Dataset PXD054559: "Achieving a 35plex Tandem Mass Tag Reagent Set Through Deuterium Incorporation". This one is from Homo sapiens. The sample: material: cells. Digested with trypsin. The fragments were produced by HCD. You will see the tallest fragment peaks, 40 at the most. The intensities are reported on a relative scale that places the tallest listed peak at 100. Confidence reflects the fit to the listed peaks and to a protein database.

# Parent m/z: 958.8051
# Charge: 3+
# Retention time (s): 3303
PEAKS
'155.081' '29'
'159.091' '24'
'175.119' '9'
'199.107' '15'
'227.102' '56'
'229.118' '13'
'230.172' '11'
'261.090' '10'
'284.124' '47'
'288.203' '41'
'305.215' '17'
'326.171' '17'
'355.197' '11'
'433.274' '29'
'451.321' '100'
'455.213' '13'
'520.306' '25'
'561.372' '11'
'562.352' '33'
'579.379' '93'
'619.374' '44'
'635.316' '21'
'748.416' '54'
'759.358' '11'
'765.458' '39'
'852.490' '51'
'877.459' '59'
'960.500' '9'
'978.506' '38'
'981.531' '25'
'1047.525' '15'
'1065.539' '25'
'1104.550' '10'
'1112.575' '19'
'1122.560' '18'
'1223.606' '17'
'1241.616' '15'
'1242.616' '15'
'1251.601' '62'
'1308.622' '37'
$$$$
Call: [TMTpro]-QSVEETSGEGPEVEMESWQK[TMTpro] (99%)
Mods: a TMTpro tag on the N-terminus and a TMTpro tag on K20
Elemental formula: C110[13C]14H194N26[15N]4O45S
Calculated monoisotopic mass: 2873.3886 Da
Precursor error: +1.7 ppm
Explained intensity: 91%
Cleavages seen: 17 of 19
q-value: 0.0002
Protein's organism: Homo sapiens
Precursor neutral mass: 2873.393 Da
Marked peaks:
155.081  internal GP
159.091  Imm-W
199.107  internal PE-CO
227.102  internal PE
229.118  internal VE
261.090  internal EM
284.124  internal EGP
305.215  whole tag
326.171  internal PEV
433.274  b1
451.321  y1
455.213  internal PEVE
520.306  b2
561.372  y2-H2O
562.352  y2-NH3
579.379  y2
619.374  b3
748.416  b4
765.458  y3
852.490  y4
877.459  b5
960.500  b6-H2O
978.506  b6
981.531  y5
1047.525  b7-H2O
1065.539  b7
1104.550  b8-H2O
1112.575  y6
1122.560  b8
1223.606  y7-H2O
1241.616  y7
1242.616  y7 iso1
1251.601  b9
1308.622  b10